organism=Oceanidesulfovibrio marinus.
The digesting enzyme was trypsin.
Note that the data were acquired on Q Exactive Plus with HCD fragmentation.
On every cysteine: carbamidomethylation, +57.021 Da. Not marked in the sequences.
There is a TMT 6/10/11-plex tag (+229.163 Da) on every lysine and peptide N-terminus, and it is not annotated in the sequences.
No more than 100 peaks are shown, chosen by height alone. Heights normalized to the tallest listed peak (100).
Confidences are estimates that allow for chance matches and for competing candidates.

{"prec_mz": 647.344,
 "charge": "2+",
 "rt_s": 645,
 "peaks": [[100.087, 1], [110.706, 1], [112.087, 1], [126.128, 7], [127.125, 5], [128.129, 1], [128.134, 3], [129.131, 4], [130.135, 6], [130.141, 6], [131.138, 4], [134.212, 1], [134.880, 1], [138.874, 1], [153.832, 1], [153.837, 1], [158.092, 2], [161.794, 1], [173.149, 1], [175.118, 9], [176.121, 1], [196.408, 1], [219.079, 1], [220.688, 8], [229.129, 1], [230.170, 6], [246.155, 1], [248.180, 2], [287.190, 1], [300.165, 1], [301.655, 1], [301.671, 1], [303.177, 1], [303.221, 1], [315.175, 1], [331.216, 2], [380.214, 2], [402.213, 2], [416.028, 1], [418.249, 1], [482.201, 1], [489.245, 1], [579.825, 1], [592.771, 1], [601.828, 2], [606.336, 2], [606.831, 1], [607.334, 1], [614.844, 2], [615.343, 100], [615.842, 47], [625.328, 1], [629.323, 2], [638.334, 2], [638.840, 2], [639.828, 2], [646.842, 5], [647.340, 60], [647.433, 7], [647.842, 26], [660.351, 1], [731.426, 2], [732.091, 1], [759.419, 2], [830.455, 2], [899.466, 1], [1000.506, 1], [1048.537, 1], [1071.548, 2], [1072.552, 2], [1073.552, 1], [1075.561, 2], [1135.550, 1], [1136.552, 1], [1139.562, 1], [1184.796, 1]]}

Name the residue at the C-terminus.
R, that is, arginine.

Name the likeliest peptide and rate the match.
TSAGNVAM(ox)AAR (confident, 99%)

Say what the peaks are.
y_1 (175.118); y_2 (246.155); b_1 (331.216); b_2 (418.249); b_5 (660.351); b_6 (759.419); b_7 (830.455); y_1-NH3 (158.092); y_2-NH3 (229.129); y_3-NH3 (300.165); y_10-CH4SO (899.466); a_1 (303.221); a_6 (731.426); parent-CH4SO 2+ (615.343); parent-H2O 2+ (638.334); parent 2+ (647.340); Imm-R-NH3 (112.087); whole tag (230.170); reporter (126.128); reporter (127.125); reporter (128.129); reporter (128.134); reporter (129.131); reporter (130.135); reporter (130.141); reporter (131.138); y_1 M+1 (176.121); parent-CH4SO 2+ M+1 (615.842); parent-H2O 2+ M+1 (638.840); parent 2+ M+1 (647.842)